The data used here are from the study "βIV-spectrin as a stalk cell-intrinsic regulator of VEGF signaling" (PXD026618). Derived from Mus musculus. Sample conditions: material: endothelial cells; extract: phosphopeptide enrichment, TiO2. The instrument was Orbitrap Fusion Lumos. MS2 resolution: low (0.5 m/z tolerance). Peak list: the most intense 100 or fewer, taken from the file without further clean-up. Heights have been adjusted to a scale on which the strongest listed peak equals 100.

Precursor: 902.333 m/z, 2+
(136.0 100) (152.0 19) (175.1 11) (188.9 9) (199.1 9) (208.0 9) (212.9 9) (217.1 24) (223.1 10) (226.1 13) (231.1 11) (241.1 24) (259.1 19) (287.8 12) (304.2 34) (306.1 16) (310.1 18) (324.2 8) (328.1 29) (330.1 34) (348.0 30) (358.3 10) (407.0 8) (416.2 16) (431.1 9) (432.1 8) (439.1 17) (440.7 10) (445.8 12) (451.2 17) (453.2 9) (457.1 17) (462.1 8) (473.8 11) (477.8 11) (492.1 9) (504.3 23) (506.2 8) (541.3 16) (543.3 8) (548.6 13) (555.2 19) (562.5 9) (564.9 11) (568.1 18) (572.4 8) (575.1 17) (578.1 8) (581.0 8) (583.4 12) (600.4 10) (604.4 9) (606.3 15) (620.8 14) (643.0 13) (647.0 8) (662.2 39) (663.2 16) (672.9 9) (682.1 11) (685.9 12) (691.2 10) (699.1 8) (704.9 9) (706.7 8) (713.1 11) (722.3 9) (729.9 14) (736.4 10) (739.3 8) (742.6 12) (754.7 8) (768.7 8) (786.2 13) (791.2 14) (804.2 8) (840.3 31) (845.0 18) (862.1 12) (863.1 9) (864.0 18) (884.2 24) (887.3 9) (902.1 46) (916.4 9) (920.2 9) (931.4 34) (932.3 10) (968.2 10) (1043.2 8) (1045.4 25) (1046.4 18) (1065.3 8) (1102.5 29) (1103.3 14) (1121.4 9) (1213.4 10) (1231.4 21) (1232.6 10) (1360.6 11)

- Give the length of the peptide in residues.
  16 residues.

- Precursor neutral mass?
  With 1.00728 as the proton mass, (m/z − 1.00728) × 2 = 1802.651 Da.

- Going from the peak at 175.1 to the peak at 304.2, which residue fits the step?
  A residue mass of 129.0, that of glutamate (E), matches the observed gap of 129.1.

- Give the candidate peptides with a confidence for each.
  EESEEGNS[+79.9663]AESAAEER
Match confidence: high, 95%

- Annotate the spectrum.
  - 175.1: y1
- 231.1: a2
- 241.1: b2-H2O
- 259.1: b2
- 304.2: y2
- 328.1: b3-H2O
- 416.2: y3-NH3
- 457.1: b4-H2O
- 504.3: y4
- 572.4: y10²⁺
- 575.1: y5
- 662.2: y6
- 663.2: y6 isotope
- 729.9: y13²⁺
- 791.2: y7
- 931.4: y9-H3PO4
- 932.3: y9-H3PO4 isotope
- 1045.4: y10-H3PO4
- 1046.4: y10-H3PO4 isotope
- 1102.5: y11-H3PO4
- 1103.3: y11-H3PO4 isotope
- 1231.4: y12-H3PO4
- 1232.6: y12-H3PO4 isotope
- 1360.6: y13-H3PO4

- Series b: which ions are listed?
  b2.

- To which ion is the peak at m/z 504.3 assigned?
  m/z 504.3 represents y4, namely the last 4 residues (AEER), charge 1+.